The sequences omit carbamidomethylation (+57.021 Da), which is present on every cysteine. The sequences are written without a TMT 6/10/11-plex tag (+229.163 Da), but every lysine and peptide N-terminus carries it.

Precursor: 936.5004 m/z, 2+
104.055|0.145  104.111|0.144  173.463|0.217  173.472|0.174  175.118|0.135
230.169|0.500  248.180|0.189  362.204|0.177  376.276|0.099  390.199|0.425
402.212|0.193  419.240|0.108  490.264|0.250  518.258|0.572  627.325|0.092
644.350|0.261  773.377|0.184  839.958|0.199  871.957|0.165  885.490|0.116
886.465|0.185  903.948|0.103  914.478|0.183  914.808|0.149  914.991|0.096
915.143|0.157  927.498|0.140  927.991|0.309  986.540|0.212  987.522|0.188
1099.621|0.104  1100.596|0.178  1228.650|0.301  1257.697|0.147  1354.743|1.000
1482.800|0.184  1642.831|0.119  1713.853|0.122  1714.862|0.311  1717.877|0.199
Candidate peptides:
1. CQPSAITLQPQPFR: 99%
Mods: only the fixed ones
Calculated mass: 1870.9926 Da
Intensity explained: 68%
Backbone bonds with an ion: 10 of 13
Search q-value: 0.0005
Organism: Chaetomium thermophilum
Order not shown by the fragments: S4-A5, P10-Q11, P12-F13
Fragment ions: y1 = 175.12 | tag ion = 230.17 | a1 = 362.20 | b1 = 390.20 | y3-NH3 = 402.21 | y3 = 419.24 | a2 = 490.26 | b2 = 518.26 | y5-NH3 = 627.33 | y5 = 644.35 | b5 = 773.38 | y7 = 885.49 | b6 = 886.47 | p-H2O^2 = 927.50 | p-NH3^2 = 927.99 | y8 = 986.54 | b7 = 987.52 | y9 = 1099.62 | b8 = 1100.60 | b9 = 1228.65 | y11 = 1257.70 | y12 = 1354.74 | y13 = 1482.80

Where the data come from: The material is from Thermochaetoides thermophila. Mycelium ground in liquid nitrogen, phenol extraction, trypsin digestion, TMT-10plex labelling, high-pH reversed-phase fractionation; HILIC glycopeptide enrichment with PNGase F deglycosylation; nanoLC-MS/MS data-dependent acquisition on Orbitrap. Conditions of this sample: strain: CGMCC 3.17990; material: mycelium; medium: CCM medium; time: 3 days growth; temperature: 30, 50 and 55 °C mixed in one TMT set; fraction: 5. The proteins had been digested by trypsin. The instrument in this experiment was Q Exactive Plus; ions were fragmented by HCD.